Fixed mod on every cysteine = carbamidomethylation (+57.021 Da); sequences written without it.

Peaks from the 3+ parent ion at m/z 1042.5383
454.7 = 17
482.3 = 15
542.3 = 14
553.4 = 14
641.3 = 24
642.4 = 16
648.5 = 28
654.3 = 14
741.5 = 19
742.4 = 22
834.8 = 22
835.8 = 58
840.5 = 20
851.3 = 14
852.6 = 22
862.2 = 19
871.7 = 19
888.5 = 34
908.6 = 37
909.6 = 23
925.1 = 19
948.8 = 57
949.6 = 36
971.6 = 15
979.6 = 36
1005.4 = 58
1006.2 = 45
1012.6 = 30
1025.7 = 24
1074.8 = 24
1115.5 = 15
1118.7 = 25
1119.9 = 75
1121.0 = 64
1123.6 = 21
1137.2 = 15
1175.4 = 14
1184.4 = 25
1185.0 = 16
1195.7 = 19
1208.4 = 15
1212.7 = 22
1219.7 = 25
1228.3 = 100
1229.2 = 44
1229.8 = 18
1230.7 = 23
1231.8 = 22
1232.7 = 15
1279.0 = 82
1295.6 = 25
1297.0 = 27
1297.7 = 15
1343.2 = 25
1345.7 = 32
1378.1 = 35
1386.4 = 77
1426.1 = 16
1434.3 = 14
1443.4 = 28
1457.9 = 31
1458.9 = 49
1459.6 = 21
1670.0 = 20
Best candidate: IELSQTSETQINLPYITAGSAGPLHLDEK
Est. probability: 0.90
Alternative assignments: none close
Modifications: none
Molecular formula: C137H221N35O48
Monoisotopic mass: 3124.5928 Da
Error: +0.1 ppm
Backbone bonds with an ion: 12 of 28
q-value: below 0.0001
Protein match: Chaperone protein DnaK (dnaK, U1FCX6)
Observed mass: 3124.593 Da
Annotation: y5 at 641.3; y13++ at 648.5; b6-H2O at 654.3; b7-H2O at 741.5; b7-NH3 at 742.4; y24+++ at 852.6; b8 at 888.5; y8 at 908.6; y8 iso1 at 909.6; y18++ at 948.8; b9-H2O at 971.6; y9 at 979.6; y19++ at 1005.4; y21++ at 1119.9; y11 at 1123.6; y22-H2O++ at 1175.4; y22++ at 1184.4; b11-H2O at 1212.7; b11 at 1230.7; y13 at 1295.6; b27++ at 1426.1; b13 at 1457.9

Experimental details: The sample originates from Cutibacterium granulosum DSM 20700. Protein cleavage by trypsin. Precursors were fragmented using CID; instrument: Orbitrap Fusion Lumos. Fragment tolerance: 0.5 m/z.